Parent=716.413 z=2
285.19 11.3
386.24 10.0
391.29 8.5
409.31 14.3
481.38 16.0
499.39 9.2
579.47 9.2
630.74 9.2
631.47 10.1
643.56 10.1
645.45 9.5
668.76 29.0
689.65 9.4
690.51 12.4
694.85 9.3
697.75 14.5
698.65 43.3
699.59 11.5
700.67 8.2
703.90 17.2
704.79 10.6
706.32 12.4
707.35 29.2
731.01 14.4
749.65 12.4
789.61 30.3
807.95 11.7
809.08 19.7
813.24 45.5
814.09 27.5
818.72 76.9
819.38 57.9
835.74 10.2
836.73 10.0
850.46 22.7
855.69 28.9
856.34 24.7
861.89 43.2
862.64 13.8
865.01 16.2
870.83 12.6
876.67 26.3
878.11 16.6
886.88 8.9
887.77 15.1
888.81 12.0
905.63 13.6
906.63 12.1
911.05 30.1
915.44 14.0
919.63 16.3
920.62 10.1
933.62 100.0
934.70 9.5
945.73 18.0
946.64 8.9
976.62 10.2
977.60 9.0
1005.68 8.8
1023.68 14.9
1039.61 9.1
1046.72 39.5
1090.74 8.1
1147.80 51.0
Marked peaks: 285.19 [b3+]; 386.24 [b4+]; 391.29 [y3-H2O+]; 409.31 [y3+]; 481.38 [b5-H2O+]; 499.39 [b5+]; 579.47 [y5+]; 789.61 [y7+]; 876.67 [y8+]; 933.62 [y9+]; 934.70 [y9+ iso1]; 1005.68 [b11-H2O+]; 1023.68 [b11+]; 1046.72 [y10+]; 1147.80 [y11+]
Proposed sequence: NGLTLGSPIGLYVK - 99%
Calculated monoisotopic mass: 1430.8133 Da; Bonds covered: 7 of 13; Measured neutral mass: 1430.811 Da; Order not shown by the fragments: N1-L3, P8-I9, G10-L11, Y12-K14

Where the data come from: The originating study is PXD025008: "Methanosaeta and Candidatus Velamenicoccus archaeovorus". Conditions of this sample: run type: fraction series; organism: Methanosaeta and Candidatus Velamenicoccus archaeovorus (enrichment culture); material: cells; medium: methanogenic medium with limonene as carbon source; fraction: gel slice 10. The peptides result from digestion with trypsin. The mass spectrometer used was LTQ Orbitrap Velos, with CID as the fragmentation method. Expect fragment mass errors of up to 0.5 m/z.